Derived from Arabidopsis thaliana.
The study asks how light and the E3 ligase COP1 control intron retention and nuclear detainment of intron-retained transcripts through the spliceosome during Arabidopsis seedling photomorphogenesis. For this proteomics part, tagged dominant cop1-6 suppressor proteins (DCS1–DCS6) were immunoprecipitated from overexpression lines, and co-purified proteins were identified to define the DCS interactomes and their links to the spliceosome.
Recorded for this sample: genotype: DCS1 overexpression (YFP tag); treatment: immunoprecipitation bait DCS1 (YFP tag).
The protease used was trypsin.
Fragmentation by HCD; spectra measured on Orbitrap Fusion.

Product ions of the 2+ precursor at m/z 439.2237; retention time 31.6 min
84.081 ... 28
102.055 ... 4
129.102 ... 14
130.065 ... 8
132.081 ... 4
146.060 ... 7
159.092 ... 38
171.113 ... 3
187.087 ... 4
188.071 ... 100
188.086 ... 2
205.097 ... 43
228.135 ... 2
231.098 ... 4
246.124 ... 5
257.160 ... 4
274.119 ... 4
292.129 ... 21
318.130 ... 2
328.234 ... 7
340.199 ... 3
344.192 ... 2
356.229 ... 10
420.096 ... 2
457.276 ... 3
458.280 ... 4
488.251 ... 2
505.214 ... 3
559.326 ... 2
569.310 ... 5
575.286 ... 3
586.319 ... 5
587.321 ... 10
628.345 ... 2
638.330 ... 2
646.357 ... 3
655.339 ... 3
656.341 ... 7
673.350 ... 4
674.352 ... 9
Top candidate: KGAVTESW, 0.99
Formula: C39H60N10O13
Backbone bonds with an ion: 5 of 7
Observed mass: 876.433 Da
Termini: one end was not made by the enzyme
Ions assigned: 84.08 [K-NH3 immonium], 102.06 [E immonium], 159.09 [W immonium], 187.09 [y1-H2O], 205.10 [y1], 228.14 [int(GAV)], 257.16 [b3], 274.12 [y2-H2O], 292.13 [y2], 318.13 [int(TES)], 328.23 [a4], 356.23 [b4], 457.28 [b5], 586.32 [b6], 655.34 [b7-H2O], 673.35 [b7]